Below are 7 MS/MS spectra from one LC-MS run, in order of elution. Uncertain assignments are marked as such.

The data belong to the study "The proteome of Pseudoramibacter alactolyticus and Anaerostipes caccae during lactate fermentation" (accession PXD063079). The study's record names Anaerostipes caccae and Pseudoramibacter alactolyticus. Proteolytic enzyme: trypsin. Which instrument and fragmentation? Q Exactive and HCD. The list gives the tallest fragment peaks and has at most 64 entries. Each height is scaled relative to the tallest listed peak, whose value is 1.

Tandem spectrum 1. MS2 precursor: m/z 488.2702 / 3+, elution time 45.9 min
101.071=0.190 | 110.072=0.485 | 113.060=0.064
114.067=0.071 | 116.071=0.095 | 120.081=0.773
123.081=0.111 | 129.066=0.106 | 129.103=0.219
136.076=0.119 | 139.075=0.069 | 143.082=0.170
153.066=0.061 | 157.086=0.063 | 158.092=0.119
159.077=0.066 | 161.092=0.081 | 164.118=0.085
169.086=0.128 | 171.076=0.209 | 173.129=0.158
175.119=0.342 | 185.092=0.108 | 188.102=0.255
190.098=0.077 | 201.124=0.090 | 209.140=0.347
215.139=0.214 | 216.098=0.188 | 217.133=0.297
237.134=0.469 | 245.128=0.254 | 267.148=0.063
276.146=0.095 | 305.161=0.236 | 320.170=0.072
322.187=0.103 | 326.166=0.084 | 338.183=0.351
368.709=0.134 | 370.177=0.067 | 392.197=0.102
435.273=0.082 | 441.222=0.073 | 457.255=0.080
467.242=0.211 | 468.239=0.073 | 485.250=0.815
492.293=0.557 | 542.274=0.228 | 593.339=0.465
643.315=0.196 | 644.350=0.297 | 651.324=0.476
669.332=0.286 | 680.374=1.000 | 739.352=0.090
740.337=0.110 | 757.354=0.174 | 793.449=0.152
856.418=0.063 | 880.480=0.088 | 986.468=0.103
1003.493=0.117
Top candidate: HVTFPSISTGLFR as its M+1 isotope (99%)
Modified residues: none
Elemental formula: C68H104N18O18
Share of listed intensity explained: 68%
Peak assignments:
101.071=0.190 <n/a> | 110.072=0.485 <immonium H> | 113.060=0.064 <n/a>
114.067=0.071 <n/a> | 116.071=0.095 <n/a> | 120.081=0.773 <immonium F>
123.081=0.111 <n/a> | 129.066=0.106 <n/a> | 129.103=0.219 <n/a>
136.076=0.119 <n/a> | 139.075=0.069 <n/a> | 143.082=0.170 <n/a>
153.066=0.061 <n/a> | 157.086=0.063 <n/a> | 158.092=0.119 <y1-NH3>
159.077=0.066 <internal TG> | 161.092=0.081 <n/a> | 164.118=0.085 <n/a>
169.086=0.128 <n/a> | 171.076=0.209 <n/a> | 173.129=0.158 <internal VT-CO>
175.119=0.342 <y1> | 185.092=0.108 <internal PS> | 188.102=0.255 <n/a>
190.098=0.077 <n/a> | 201.124=0.090 <internal VT> | 209.140=0.347 <a2>
215.139=0.214 <n/a> | 216.098=0.188 <n/a> | 217.133=0.297 <internal FP-CO>
237.134=0.469 <b2> | 245.128=0.254 <internal FP> | 267.148=0.063 <n/a>
276.146=0.095 <n/a> | 305.161=0.236 <y2-NH3> | 320.170=0.072 <b3-H2O>
322.187=0.103 <y2> | 326.166=0.084 <b6-H2O^2+> | 338.183=0.351 <b3>
368.709=0.134 <n/a> | 370.177=0.067 <n/a> | 392.197=0.102 <n/a>
435.273=0.082 <y3> | 441.222=0.073 <n/a> | 457.255=0.080 <a4>
467.242=0.211 <b4-H2O> | 468.239=0.073 <n/a> | 485.250=0.815 <b4>
492.293=0.557 <y4> | 542.274=0.228 <n/a> | 593.339=0.465 <y5>
643.315=0.196 <n/a> | 644.350=0.297 <b12^2+> | 651.324=0.476 <b6-H2O>
669.332=0.286 <b6> | 680.374=1.000 <y6> | 739.352=0.090 <n/a>
740.337=0.110 <n/a> | 757.354=0.174 <n/a> | 793.449=0.152 <y7>
856.418=0.063 <n/a> | 880.480=0.088 <y8> | 986.468=0.103 <n/a>
1003.493=0.117 <n/a>

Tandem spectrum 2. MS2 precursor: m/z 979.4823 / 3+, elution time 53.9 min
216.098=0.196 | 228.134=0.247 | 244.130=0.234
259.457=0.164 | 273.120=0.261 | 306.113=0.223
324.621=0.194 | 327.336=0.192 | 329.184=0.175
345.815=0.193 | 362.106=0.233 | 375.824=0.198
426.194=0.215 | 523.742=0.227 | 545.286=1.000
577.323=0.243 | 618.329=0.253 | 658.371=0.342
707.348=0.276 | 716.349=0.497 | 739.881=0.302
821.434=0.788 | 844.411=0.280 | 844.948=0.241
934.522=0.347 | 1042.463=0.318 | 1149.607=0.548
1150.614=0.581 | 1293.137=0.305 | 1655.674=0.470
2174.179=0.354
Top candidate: KNYFYPDNPQNYQISQLYLPIC(+57.02)R as its M+2 isotope (75%) / KNYFYPDNPQN(+0.98)YQISQLYLPIC(+57.02)R as its M+1 isotope (10%)
A deamidated peptide is hard to tell from a heavier isotope of the unmodified one.
Peak assignments, taking the likeliest candidate:
216.098=0.196 <n/a> | 228.134=0.247 <n/a> | 244.130=0.234 <n/a>
259.457=0.164 <n/a> | 273.120=0.261 <n/a> | 306.113=0.223 <n/a>
324.621=0.194 <n/a> | 327.336=0.192 <n/a> | 329.184=0.175 <internal QIS>
345.815=0.193 <n/a> | 362.106=0.233 <n/a> | 375.824=0.198 <n/a>
426.194=0.215 <n/a> | 523.742=0.227 <n/a> | 545.286=1.000 <y4>
577.323=0.243 <n/a> | 618.329=0.253 <n/a> | 658.371=0.342 <y5>
707.348=0.276 <n/a> | 716.349=0.497 <n/a> | 739.881=0.302 <n/a>
821.434=0.788 <y6> | 844.411=0.280 <n/a> | 844.948=0.241 <n/a>
934.522=0.347 <y7> | 1042.463=0.318 <b8> | 1149.607=0.548 <y9>
1150.614=0.581 <y9 M+1> | 1293.137=0.305 <n/a> | 1655.674=0.470 <n/a>
2174.179=0.354 <n/a>

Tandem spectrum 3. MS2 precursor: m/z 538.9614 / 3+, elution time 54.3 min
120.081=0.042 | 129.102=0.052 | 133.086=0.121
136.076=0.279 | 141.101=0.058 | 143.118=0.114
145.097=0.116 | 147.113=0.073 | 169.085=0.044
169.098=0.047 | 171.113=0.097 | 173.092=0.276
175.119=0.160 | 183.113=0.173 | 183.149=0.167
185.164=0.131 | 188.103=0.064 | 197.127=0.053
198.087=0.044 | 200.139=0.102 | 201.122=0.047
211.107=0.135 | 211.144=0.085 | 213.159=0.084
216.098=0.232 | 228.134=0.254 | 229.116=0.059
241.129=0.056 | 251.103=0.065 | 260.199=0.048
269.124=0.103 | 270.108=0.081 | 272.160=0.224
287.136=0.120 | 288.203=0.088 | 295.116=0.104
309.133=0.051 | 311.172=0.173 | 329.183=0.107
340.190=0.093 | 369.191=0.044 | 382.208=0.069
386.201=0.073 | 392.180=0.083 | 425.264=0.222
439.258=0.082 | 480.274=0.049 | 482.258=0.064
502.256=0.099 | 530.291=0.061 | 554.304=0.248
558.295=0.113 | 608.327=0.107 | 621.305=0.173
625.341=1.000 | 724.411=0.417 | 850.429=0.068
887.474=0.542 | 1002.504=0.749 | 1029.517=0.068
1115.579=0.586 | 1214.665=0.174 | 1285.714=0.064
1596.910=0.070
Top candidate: INTAVLDYVAEHIR as its M+1 isotope (99%)
Modified residues: none
Elemental formula: C72H116N20O22
Share of listed intensity explained: 74%
Peak assignments:
120.081=0.042 <n/a> | 129.102=0.052 <n/a> | 133.086=0.121 <n/a>
136.076=0.279 <immonium Y> | 141.101=0.058 <n/a> | 143.118=0.114 <internal AV-CO>
145.097=0.116 <internal TA-CO> | 147.113=0.073 <n/a> | 169.085=0.044 <n/a>
169.098=0.047 <n/a> | 171.113=0.097 <internal AV> | 173.092=0.276 <internal TA>
175.119=0.160 <y1> | 183.113=0.173 <n/a> | 183.149=0.167 <n/a>
185.164=0.131 <internal VL-CO> | 188.103=0.064 <internal NT-CO> | 197.127=0.053 <n/a>
198.087=0.044 <internal NT-H2O> | 200.139=0.102 <a2> | 201.122=0.047 <internal LD-CO>
211.107=0.135 <b2-NH3> | 211.144=0.085 <n/a> | 213.159=0.084 <internal VL>
216.098=0.232 <internal NT> | 228.134=0.254 <b2> | 229.116=0.059 <internal LD>
241.129=0.056 <n/a> | 251.103=0.065 <n/a> | 260.199=0.048 <n/a>
269.124=0.103 <internal NTA-H2O> | 270.108=0.081 <n/a> | 272.160=0.224 <internal TAV>
287.136=0.120 <internal NTA> | 288.203=0.088 <y2> | 295.116=0.104 <n/a>
309.133=0.051 <n/a> | 311.172=0.173 <b3-H2O> | 329.183=0.107 <b3>
340.190=0.093 <n/a> | 369.191=0.044 <n/a> | 382.208=0.069 <b4-H2O>
386.201=0.073 <internal NTAV> | 392.180=0.083 <internal LDY> | 425.264=0.222 <y3>
439.258=0.082 <n/a> | 480.274=0.049 <n/a> | 482.258=0.064 <b5-NH3>
502.256=0.099 <n/a> | 530.291=0.061 <n/a> | 554.304=0.248 <y4>
558.295=0.113 <y9^2+> | 608.327=0.107 <n/a> | 621.305=0.173 <n/a>
625.341=1.000 <y5> | 724.411=0.417 <y6> | 850.429=0.068 <n/a>
887.474=0.542 <y7> | 1002.504=0.749 <y8> | 1029.517=0.068 <n/a>
1115.579=0.586 <y9> | 1214.665=0.174 <n/a> | 1285.714=0.064 <n/a>
1596.910=0.070 <n/a>

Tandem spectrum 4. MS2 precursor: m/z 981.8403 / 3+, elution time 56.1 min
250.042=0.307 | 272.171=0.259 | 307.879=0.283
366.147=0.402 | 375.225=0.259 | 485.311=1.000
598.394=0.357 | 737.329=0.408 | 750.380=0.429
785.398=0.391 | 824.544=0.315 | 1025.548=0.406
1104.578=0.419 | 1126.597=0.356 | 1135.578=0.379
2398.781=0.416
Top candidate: M(+15.99)AFGIDELTLSSNAEIGDVHEVIPIQK as its M+1 isotope (60%)
Peak assignments:
250.042=0.307 <n/a> | 272.171=0.259 <n/a> | 307.879=0.283 <n/a>
366.147=0.402 <b3> | 375.225=0.259 <n/a> | 485.311=1.000 <y4>
598.394=0.357 <y5> | 737.329=0.408 <n/a> | 750.380=0.429 <n/a>
785.398=0.391 <n/a> | 824.544=0.315 <n/a> | 1025.548=0.406 <y19^2+>
1104.578=0.419 <n/a> | 1126.597=0.356 <n/a> | 1135.578=0.379 <n/a>
2398.781=0.416 <n/a>

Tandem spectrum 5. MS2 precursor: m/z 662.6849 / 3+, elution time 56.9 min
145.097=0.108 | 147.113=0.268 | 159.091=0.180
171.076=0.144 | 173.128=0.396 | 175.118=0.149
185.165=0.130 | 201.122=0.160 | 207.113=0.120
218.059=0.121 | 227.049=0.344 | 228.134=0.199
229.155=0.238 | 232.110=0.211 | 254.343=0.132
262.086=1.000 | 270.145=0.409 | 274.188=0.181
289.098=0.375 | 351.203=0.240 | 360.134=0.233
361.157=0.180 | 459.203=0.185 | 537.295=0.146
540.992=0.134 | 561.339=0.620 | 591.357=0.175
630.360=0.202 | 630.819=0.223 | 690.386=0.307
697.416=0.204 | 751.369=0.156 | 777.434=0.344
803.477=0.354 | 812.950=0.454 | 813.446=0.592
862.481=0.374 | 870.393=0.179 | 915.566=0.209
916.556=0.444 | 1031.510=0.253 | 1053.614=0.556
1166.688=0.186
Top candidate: TC(+57.02)VAC(+57.02)GAVLHLIEPLGFK as its M+1 isotope (99%)
Modified residues: carbamidomethylation on C2 and carbamidomethylation on C5
Elemental formula: C89H145N23O24S2
Share of listed intensity explained: 60%
Peak assignments:
145.097=0.108 <n/a> | 147.113=0.268 <y1> | 159.091=0.180 <n/a>
171.076=0.144 <n/a> | 173.128=0.396 <n/a> | 175.118=0.149 <n/a>
185.165=0.130 <n/a> | 201.122=0.160 <n/a> | 207.113=0.120 <n/a>
218.059=0.121 <internal C(+57.02)G> | 227.049=0.344 <n/a> | 228.134=0.199 <internal GAV>
229.155=0.238 <n/a> | 232.110=0.211 <n/a> | 254.343=0.132 <n/a>
262.086=1.000 <b2> | 270.145=0.409 <n/a> | 274.188=0.181 <n/a>
289.098=0.375 <internal AC(+57.02)G> | 351.203=0.240 <y3> | 360.134=0.233 <internal AC(+57.02)GA>
361.157=0.180 <b3> | 459.203=0.185 <n/a> | 537.295=0.146 <n/a>
540.992=0.134 <n/a> | 561.339=0.620 <y5> | 591.357=0.175 <n/a>
630.360=0.202 <n/a> | 630.819=0.223 <n/a> | 690.386=0.307 <y6>
697.416=0.204 <y13^2+> | 751.369=0.156 <n/a> | 777.434=0.344 <y14^2+>
803.477=0.354 <y7> | 812.950=0.454 <y15^2+> | 813.446=0.592 <y15^2+ M+1>
862.481=0.374 <y16^2+> | 870.393=0.179 <n/a> | 915.566=0.209 <n/a>
916.556=0.444 <y8> | 1031.510=0.253 <n/a> | 1053.614=0.556 <y9>
1166.688=0.186 <y10>

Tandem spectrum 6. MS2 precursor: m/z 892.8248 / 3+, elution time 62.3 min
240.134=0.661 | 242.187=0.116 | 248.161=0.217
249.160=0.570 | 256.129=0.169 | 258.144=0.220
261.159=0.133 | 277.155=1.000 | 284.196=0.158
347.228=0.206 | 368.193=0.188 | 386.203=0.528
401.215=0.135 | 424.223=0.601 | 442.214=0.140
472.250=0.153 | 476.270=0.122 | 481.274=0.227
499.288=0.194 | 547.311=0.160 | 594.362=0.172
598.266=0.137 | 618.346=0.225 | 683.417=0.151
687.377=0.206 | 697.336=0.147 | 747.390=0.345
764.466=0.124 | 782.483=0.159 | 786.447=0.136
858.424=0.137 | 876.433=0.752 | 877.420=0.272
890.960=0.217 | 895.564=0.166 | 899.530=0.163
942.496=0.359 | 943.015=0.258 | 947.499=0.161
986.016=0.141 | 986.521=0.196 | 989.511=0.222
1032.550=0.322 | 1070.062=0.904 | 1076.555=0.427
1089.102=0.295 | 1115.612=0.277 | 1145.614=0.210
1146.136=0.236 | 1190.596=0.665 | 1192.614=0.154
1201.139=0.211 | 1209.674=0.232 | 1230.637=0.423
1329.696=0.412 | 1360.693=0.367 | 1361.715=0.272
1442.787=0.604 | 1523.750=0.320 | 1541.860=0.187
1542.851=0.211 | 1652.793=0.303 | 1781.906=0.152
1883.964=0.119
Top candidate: EKQILAVLKEYGINSIEEAAEVTK as its M+1 isotope (99%)
Modified residues: none
Elemental formula: C119H199N29O40
Share of listed intensity explained: 51%
Peak assignments:
240.134=0.661 <b2-H2O> | 242.187=0.116 <internal LK> | 248.161=0.217 <y2>
249.160=0.570 <n/a> | 256.129=0.169 <n/a> | 258.144=0.220 <b2>
261.159=0.133 <n/a> | 277.155=1.000 <n/a> | 284.196=0.158 <internal LAV>
347.228=0.206 <y3> | 368.193=0.188 <b3-H2O> | 386.203=0.528 <b3>
401.215=0.135 <n/a> | 424.223=0.601 <n/a> | 442.214=0.140 <n/a>
472.250=0.153 <n/a> | 476.270=0.122 <y4> | 481.274=0.227 <b4-H2O>
499.288=0.194 <b4> | 547.311=0.160 <y5> | 594.362=0.172 <b5-H2O>
598.266=0.137 <n/a> | 618.346=0.225 <y6> | 683.417=0.151 <b6>
687.377=0.206 <n/a> | 697.336=0.147 <n/a> | 747.390=0.345 <y7>
764.466=0.124 <b7-H2O> | 782.483=0.159 <b7> | 786.447=0.136 <n/a>
858.424=0.137 <y8-H2O> | 876.433=0.752 <y8> | 877.420=0.272 <n/a>
890.960=0.217 <y16^2+> | 895.564=0.166 <b8> | 899.530=0.163 <n/a>
942.496=0.359 <n/a> | 943.015=0.258 <n/a> | 947.499=0.161 <y17^2+>
986.016=0.141 <n/a> | 986.521=0.196 <n/a> | 989.511=0.222 <y9>
1032.550=0.322 <y19^2+> | 1070.062=0.904 <n/a> | 1076.555=0.427 <y10>
1089.102=0.295 <y20^2+> | 1115.612=0.277 <n/a> | 1145.614=0.210 <y21^2+>
1146.136=0.236 <n/a> | 1190.596=0.665 <y11> | 1192.614=0.154 <n/a>
1201.139=0.211 <y22-NH3^2+> | 1209.674=0.232 <y22^2+> | 1230.637=0.423 <n/a>
1329.696=0.412 <n/a> | 1360.693=0.367 <y13> | 1361.715=0.272 <n/a>
1442.787=0.604 <n/a> | 1523.750=0.320 <y14> | 1541.860=0.187 <n/a>
1542.851=0.211 <n/a> | 1652.793=0.303 <y15> | 1781.906=0.152 <n/a>
1883.964=0.119 <n/a>

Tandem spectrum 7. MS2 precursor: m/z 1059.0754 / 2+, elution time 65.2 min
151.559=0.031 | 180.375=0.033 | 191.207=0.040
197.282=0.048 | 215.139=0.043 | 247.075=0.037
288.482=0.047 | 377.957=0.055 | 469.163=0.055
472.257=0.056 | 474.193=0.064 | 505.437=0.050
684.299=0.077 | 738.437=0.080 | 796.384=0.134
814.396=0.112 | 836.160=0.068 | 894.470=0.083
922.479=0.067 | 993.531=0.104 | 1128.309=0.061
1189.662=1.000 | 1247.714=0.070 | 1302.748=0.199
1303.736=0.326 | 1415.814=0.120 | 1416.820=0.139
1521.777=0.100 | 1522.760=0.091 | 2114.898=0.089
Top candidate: TADQGDLLIPVVITVYQDR as its M+1 isotope (90%)
Modified residues: none
Elemental formula: C94H154N24O31
Share of listed intensity explained: 56%
Peak assignments:
151.559=0.031 <n/a> | 180.375=0.033 <n/a> | 191.207=0.040 <n/a>
197.282=0.048 <n/a> | 215.139=0.043 <internal IT> | 247.075=0.037 <n/a>
288.482=0.047 <n/a> | 377.957=0.055 <n/a> | 469.163=0.055 <n/a>
472.257=0.056 <n/a> | 474.193=0.064 <n/a> | 505.437=0.050 <n/a>
684.299=0.077 <n/a> | 738.437=0.080 <n/a> | 796.384=0.134 <b8-H2O>
814.396=0.112 <b8> | 836.160=0.068 <n/a> | 894.470=0.083 <y7>
922.479=0.067 <n/a> | 993.531=0.104 <y8> | 1128.309=0.061 <n/a>
1189.662=1.000 <y10> | 1247.714=0.070 <n/a> | 1302.748=0.199 <y11>
1303.736=0.326 <n/a> | 1415.814=0.120 <y12> | 1416.820=0.139 <y12 M+1>
1521.777=0.100 <n/a> | 1522.760=0.091 <n/a> | 2114.898=0.089 <n/a>